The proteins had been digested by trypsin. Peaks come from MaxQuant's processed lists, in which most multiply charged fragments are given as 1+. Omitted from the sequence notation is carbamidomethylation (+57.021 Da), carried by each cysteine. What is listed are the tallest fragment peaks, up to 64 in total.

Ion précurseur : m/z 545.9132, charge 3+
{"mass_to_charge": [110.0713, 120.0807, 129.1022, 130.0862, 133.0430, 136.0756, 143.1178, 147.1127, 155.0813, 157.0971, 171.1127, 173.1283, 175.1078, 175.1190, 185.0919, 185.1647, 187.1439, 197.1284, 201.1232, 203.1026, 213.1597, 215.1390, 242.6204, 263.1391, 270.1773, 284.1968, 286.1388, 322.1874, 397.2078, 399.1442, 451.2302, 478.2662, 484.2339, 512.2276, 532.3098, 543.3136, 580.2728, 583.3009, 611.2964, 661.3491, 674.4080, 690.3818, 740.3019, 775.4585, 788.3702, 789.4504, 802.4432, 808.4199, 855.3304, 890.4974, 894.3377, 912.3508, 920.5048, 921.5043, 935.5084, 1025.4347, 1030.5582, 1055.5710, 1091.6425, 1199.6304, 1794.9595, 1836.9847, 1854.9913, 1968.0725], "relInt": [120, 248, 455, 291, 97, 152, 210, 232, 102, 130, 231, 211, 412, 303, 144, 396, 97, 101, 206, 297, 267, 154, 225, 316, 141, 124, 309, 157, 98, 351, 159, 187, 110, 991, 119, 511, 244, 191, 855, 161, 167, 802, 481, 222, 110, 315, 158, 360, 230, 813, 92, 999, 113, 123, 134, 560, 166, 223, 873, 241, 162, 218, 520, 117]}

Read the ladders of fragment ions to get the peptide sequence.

The precursor ion (m/z 545.9132, charge 3+) has a neutral mass of 1634.718 Da.

y series, read from the C-terminus, beginning at water plus a proton (19.018):
y1 175.1190: +156.1012 = R
y2 322.1874: +147.0684 = F
y3 451.2302: +129.0428 = E
y4 580.2728: +129.0426 = E
y5 740.3019: +160.0291 = C(+57.02)
y6 855.3304: +115.0285 = D
y7 912.3508: +57.0204 = G
y8 1025.4347: +113.0839 = L/I
Between the last y ion and the whole peptide (MH+): 610.29 = residues left unassigned

b ladder from the N-terminus, baseline proton = 1.007:
b? 399.1442: +398.1369 = residues left unassigned
b? 512.2276: +113.0834 = L/I
b? 611.2964: +99.0688 = V

Partial sequence: {398.1369}LVLGDCEEFR. Each L may be isoleucine.

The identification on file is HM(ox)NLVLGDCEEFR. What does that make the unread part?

Gap 398.1369 -> HM(ox)N (398.137)
Its calculated mass is 1634.718 Da, and the precursor gives 1634.718.

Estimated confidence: 99%
Interpreted peaks:
m/z 110.0713: imm(H)
m/z 120.0807: imm(F)
m/z 133.0430: imm(C(cam))
m/z 175.1190: y1
m/z 286.1388: int. LGD
m/z 322.1874: y2
m/z 399.1442: b3
m/z 451.2302: y3
m/z 484.2339: a4
m/z 512.2276: b4
m/z 580.2728: y4
m/z 583.3009: a5
m/z 611.2964: b5
m/z 740.3019: y5
m/z 855.3304: y6
m/z 894.3377: y7-H2O
m/z 912.3508: y7
m/z 1025.4347: y8